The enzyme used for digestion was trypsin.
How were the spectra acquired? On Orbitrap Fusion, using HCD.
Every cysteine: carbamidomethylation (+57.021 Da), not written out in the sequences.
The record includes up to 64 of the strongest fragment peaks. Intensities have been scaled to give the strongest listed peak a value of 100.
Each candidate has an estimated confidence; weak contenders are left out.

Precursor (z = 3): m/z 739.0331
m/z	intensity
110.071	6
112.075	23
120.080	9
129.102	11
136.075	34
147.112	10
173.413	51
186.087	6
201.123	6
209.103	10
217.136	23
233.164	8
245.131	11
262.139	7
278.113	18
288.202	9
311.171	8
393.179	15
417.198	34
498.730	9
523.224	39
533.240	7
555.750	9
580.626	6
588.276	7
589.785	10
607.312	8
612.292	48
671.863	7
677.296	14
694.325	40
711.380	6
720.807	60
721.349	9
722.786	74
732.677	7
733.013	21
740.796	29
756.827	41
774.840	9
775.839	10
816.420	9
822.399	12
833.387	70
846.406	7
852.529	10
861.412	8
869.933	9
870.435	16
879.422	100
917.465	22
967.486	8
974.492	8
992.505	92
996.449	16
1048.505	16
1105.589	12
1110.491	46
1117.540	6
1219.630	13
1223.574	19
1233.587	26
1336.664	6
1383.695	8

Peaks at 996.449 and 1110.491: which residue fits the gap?
The separation is 114.042, consistent with asparagine (N) at residue mass 114.043.

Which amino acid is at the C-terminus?
Lysine [K].

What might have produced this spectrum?
HAAENPGK[+27.9949]YNILGTNTIMDK
ID confidence: 90%

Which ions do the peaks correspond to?
110.071 [imm H]; 129.102 [y1-H2O]; 136.075 [imm Y]; 147.112 [y1]; 209.103 [b2]; 217.136 [internal IM-CO]; 245.131 [internal IM]; 262.139 [y2]; 278.113 [internal YN]; 311.171 [internal PGK[+27.9949]]; 393.179 [y3]; 417.198 [b8^2]; 498.730 [b9^2]; 523.224 [b5]; 555.750 [b10^2]; 588.276 [internal PGK[+27.9949]YN]; 607.312 [y5]; 612.292 [b11^2]; 677.296 [b7]; 721.349 [y6]; 822.399 [y7]; 833.387 [b8]; 846.406 [b16-H2O^2]; 861.412 [y8-H2O]; 879.422 [y8]; 974.492 [y9-H2O]; 992.505 [y9]; 996.449 [b9]; 1105.589 [y10]; 1110.491 [b10]; 1219.630 [y11]; 1223.574 [b11]; 1336.664 [b12]

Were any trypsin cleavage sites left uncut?
It has none.

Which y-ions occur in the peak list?
y1, y2, y3, y5, y6, y7, y8, y9, y10 and y11.